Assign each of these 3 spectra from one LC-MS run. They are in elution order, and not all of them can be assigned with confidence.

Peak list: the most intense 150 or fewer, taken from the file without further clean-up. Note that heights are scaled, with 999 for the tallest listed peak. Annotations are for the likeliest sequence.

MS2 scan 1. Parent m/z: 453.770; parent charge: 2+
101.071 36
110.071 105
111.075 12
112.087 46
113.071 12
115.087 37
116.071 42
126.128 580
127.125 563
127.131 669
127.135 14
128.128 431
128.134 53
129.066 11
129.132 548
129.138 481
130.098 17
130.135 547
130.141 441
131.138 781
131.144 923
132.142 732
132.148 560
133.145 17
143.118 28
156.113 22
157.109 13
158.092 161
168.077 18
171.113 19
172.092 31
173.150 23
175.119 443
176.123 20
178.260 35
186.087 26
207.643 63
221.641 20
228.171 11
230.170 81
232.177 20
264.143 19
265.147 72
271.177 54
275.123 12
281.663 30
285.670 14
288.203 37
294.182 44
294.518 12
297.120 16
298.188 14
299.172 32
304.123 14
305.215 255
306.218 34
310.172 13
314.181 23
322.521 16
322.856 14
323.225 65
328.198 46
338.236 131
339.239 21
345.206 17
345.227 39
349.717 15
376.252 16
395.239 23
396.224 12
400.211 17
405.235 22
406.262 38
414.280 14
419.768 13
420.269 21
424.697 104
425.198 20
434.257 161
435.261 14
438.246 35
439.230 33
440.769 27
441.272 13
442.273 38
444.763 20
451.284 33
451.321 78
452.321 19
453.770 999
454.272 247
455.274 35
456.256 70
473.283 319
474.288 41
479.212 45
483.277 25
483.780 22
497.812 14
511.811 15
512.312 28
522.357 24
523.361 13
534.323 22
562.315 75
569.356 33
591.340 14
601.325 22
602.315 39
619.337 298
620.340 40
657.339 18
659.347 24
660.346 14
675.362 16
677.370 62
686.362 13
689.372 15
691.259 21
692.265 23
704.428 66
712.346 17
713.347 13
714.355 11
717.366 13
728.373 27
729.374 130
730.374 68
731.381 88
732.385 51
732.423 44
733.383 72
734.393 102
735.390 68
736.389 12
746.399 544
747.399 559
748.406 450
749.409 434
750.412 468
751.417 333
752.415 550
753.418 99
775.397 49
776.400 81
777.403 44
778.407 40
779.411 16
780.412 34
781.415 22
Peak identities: no assignments
Peptide: no confident match

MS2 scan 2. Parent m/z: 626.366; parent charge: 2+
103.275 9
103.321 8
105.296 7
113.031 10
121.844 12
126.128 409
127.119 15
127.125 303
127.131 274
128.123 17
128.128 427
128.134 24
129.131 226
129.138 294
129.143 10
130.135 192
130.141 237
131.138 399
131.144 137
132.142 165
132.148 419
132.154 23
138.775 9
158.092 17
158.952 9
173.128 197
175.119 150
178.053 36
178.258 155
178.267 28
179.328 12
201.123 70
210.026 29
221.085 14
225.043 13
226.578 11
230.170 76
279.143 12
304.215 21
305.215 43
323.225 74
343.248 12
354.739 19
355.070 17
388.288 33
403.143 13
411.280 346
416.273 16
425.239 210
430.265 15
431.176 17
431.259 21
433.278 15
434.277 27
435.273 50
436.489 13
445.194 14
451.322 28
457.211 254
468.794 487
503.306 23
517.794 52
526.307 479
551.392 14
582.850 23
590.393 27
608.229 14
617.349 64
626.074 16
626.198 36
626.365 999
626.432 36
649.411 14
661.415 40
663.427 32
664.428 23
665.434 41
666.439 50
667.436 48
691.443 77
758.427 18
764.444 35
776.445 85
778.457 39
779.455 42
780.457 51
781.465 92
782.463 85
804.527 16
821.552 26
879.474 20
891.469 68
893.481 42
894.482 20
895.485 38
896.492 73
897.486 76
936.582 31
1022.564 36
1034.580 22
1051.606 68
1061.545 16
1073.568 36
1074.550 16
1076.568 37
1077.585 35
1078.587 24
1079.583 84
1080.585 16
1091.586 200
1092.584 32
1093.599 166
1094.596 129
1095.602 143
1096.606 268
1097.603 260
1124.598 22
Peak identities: no assignments
Peptide: unidentified

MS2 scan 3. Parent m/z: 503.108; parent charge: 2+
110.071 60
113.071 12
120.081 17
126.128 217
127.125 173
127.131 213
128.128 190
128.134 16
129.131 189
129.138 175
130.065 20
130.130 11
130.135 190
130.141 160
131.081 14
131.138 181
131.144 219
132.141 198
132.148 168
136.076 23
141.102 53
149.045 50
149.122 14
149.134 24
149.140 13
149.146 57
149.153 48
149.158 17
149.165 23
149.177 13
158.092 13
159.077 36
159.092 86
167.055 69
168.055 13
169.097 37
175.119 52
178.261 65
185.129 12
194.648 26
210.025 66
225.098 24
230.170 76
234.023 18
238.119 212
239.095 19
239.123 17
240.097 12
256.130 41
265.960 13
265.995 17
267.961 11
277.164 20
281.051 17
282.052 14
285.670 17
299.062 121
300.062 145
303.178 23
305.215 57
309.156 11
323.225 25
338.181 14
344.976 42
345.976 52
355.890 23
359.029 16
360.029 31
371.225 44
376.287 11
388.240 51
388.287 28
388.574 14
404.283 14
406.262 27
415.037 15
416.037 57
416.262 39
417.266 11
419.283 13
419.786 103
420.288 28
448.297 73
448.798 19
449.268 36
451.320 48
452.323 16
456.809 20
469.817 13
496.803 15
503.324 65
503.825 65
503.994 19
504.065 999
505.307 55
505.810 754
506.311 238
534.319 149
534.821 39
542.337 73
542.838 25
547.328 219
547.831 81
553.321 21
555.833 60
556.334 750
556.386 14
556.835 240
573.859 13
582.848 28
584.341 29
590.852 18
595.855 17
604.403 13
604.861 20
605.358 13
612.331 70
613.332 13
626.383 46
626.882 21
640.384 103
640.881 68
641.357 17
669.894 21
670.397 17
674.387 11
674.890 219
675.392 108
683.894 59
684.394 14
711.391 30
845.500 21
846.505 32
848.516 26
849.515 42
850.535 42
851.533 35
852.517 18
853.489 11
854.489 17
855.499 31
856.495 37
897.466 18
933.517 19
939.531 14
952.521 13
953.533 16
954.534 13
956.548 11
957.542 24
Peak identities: no assignments
Peptide: no confident match
Several fragments fit a peptide of similar m/z: (+304.21)-SGYWASHLAGR, charge 3, m/z 503.60; its peaks: 175.12 -> y1, 303.18 -> y3, 416.26 -> y4, 449.27 -> b2, 553.32 -> y5, 612.33 -> b3, 711.39 -> y7, 897.47 -> y8

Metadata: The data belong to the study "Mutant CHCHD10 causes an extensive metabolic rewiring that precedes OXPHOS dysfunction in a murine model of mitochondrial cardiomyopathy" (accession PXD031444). Species: Mus musculus. Recorded for this sample: material: heart. The protein sample was treated with trypsin for digestion. Fragmentation: HCD; instrument: Orbitrap Fusion Lumos.